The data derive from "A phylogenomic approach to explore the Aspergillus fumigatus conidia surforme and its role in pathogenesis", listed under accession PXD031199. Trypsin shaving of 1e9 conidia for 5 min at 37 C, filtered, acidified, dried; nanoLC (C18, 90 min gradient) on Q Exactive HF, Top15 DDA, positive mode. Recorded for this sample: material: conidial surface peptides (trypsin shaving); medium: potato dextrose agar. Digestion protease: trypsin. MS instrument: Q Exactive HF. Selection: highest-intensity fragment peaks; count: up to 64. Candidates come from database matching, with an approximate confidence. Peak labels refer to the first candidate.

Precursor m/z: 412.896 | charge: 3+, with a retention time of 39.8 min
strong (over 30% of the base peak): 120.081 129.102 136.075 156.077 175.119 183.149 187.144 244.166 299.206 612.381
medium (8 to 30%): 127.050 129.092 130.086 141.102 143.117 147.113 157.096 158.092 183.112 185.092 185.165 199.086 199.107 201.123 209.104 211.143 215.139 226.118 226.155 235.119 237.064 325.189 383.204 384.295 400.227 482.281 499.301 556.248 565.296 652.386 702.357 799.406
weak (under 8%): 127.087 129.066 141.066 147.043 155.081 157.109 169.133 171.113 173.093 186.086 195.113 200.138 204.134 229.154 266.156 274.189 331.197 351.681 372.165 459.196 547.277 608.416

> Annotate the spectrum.
129.102 → y1-H2O+
130.086 → y1-NH3+
136.075 → imm. Y
147.113 → y1+
157.096 → y3-H2O++
183.149 → a2+
211.143 → b2+
226.155 → y2-H2O+
244.166 → y2+
325.189 → int. PLN
331.197 → y3+
351.681 → y6++
372.165 → int. HAY
459.196 → int. HAYS
556.248 → int. PHAYS
565.296 → y5+
702.357 → y6+
799.406 → y7+

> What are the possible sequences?
IPLNPHAYSPK
Confidence: secure

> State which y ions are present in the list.
y1, y2, y3, y5, y6 and y7.

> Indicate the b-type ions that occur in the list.
b2.